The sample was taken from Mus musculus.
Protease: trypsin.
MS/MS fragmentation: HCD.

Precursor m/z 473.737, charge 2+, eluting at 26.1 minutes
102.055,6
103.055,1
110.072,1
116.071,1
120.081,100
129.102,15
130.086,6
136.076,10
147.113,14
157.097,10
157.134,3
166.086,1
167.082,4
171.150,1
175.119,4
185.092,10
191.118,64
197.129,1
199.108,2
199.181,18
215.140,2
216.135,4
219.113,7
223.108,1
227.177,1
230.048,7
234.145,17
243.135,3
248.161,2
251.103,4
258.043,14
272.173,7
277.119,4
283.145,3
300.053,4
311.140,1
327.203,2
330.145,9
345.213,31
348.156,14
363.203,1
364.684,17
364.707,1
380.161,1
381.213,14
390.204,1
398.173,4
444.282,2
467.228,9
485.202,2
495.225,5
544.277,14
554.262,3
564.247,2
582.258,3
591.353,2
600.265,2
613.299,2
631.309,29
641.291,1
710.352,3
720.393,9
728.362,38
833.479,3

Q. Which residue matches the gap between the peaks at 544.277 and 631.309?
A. The interval measures 87.032 and matches serine (S), residue mass 87.032.

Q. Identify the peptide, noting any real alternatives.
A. AFPSYFSK
How sure: confident

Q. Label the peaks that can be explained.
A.
147.113 → y(1)+
234.145 → y(2)+
381.213 → y(3)+
544.277 → y(4)+
631.309 → y(5)+
728.362 → y(6)+
364.684 → y(6)++
219.113 → b(2)+
129.102 → y(1)-H2O+
130.086 → y(1)-NH3+
216.135 → y(2)-H2O+
363.203 → y(3)-H2O+
613.299 → y(5)-H2O+
710.352 → y(6)-H2O+
191.118 → a(2)+
157.097 → PS-CO internal
167.082 → PS-H2O internal
185.092 → PS internal
223.108 → SY-CO internal
251.103 → SY internal
283.145 → YF-CO internal
311.140 → YF internal
330.145 → PSY-H2O internal
348.156 → PSY internal
380.161 → SYF-H2O internal
398.173 → SYF internal
485.202 → SYFS internal
495.225 → FPSY internal
582.258 → PSYFS internal
120.081 → immonium F
136.076 → immonium Y